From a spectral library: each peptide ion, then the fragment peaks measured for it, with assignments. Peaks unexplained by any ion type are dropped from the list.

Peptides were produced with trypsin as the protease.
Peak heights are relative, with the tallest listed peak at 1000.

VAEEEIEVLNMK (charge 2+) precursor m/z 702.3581
1) 129.102 / 295 "y(1)-18"
2) 143.118 / 733 "a(2)"
3) 147.112 / 166 "y(1)"
4) 171.113 / 825 "b(2)"
5) 173.092 / 103 "internal AE-28"
6) 201.087 / 387 "internal AE"
7) 243.134 / 113 "internal EI"
8) 259.093 / 348 "internal EE"
9) 278.153 / 302 "y(2)"
10) 300.155 / 175 "b(3)"
11) 330.130 / 101 "internal AEE"
12) 370.125 / 302 "internal EEE-18"
13) 388.134 / 102 "internal EEE"
14) 392.196 / 423 "y(3)"
15) 459.171 / 134 "internal AEEE"
16) 505.279 / 540 "y(4)"
17) 604.349 / 508 "y(5)"
18) 733.391 / 1000 "y(6)"
19) 846.473 / 601 "y(7)"
20) 975.515 / 487 "y(8)"
21) 1104.556 / 438 "y(9)"
22) 1233.591 / 142 "y(10)"
23) 1304.642 / 308 "y(11)"
Est. probability: 99%